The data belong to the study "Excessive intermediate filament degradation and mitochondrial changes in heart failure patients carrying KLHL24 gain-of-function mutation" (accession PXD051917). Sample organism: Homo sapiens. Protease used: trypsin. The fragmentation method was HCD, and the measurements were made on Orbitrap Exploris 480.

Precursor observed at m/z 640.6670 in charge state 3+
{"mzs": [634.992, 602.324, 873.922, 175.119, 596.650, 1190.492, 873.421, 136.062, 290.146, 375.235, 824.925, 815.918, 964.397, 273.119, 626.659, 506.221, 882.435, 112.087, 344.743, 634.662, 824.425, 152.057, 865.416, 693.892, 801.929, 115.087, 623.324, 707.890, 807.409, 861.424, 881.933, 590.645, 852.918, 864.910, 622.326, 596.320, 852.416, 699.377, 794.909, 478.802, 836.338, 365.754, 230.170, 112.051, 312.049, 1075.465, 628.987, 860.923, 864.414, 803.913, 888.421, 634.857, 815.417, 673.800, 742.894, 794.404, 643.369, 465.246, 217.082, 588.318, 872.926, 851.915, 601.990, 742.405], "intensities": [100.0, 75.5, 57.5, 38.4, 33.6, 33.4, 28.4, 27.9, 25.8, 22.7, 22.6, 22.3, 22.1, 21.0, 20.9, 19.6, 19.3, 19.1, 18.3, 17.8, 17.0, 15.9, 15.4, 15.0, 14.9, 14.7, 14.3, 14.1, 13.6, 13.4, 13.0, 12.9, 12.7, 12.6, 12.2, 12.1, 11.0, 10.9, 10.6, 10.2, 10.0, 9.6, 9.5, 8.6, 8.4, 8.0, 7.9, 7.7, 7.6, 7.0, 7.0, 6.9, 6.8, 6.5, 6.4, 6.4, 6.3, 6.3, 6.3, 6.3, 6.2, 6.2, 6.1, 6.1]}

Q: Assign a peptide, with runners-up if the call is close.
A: [TMTpro]-LRRPEGASNESERD (confident, 99%)

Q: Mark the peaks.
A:
112.087,imm(R-NH3)
273.119,y2-NH3
290.146,y2
365.754,b3 2+
478.802,b5 2+
506.221,y4
634.662,precursor-H2O 3+
634.857,b9-NH3 2+
634.992,precursor-NH3 3+
643.369,b9 2+
673.800,y12 2+
699.377,b10-NH3 2+
707.890,b10 2+
742.405,b11-H2O 2+
742.894,b11-NH3 2+
807.409,b12-NH3 2+
836.338,y7
964.397,y9
1190.492,y11

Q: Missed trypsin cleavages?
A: Count: 2. Location: after R2 and R13.

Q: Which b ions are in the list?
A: b3, b5, b9 and b10.

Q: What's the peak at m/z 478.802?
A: What appears at m/z 478.802 is b5 2+, namely the first 5 residues (LRRPE), charge 2+.